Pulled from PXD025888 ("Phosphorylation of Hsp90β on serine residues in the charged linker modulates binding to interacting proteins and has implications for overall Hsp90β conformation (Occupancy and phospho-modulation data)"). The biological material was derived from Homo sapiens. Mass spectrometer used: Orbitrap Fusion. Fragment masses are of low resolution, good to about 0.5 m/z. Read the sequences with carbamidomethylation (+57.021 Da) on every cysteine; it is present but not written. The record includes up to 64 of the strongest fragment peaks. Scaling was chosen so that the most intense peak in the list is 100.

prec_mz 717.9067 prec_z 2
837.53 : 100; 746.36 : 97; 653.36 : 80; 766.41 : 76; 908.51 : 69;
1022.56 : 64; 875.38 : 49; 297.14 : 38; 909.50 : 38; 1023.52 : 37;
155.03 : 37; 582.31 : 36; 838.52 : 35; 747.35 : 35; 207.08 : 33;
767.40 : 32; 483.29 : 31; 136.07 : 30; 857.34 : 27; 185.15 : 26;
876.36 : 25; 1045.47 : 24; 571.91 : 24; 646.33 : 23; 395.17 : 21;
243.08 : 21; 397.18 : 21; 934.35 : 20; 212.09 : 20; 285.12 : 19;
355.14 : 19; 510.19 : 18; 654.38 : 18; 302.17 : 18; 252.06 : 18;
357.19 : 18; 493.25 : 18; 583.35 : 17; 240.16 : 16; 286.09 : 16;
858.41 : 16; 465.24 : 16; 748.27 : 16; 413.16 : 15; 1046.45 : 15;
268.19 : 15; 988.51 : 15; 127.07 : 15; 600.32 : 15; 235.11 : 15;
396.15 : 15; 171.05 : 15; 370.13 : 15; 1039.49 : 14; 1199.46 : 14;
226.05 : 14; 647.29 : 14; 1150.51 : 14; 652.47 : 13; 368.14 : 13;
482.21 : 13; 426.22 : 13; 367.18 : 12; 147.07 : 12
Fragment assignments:
b(2)	171.05
y(1)	185.15
b(3)-NH3	268.19
b(3)	285.12
y(3)	355.14
b(4)-H2O	395.17
b(4)	413.16
y(4)-H2O	465.24
y(4)	483.29
b(5)-NH3	510.19
y(5)	582.31
y(5) isotope	583.35
y(6)	653.36
y(6) isotope	654.38
y(7)	766.41
y(7) isotope	767.40
y(8)	837.53
y(8) isotope	838.52
y(9)	908.51
y(9) isotope	909.50
y(10)	1022.56
y(10) isotope	1023.52
y(11)	1150.51
Match: LGNQNAALAVQAVR(+10.01)
Estimated probability: 99%
Lower-ranked matches: none
Error: +0.7 ppm
Explained intensity: 48%
Backbone bonds with an ion: 11 of 13
Protein match: Arf-GAP with GTPase, ANK repeat and PH domain-containing protein 3 (AGAP3, Q96P47)
Location: 620-633
Observed mass: 1433.799 Da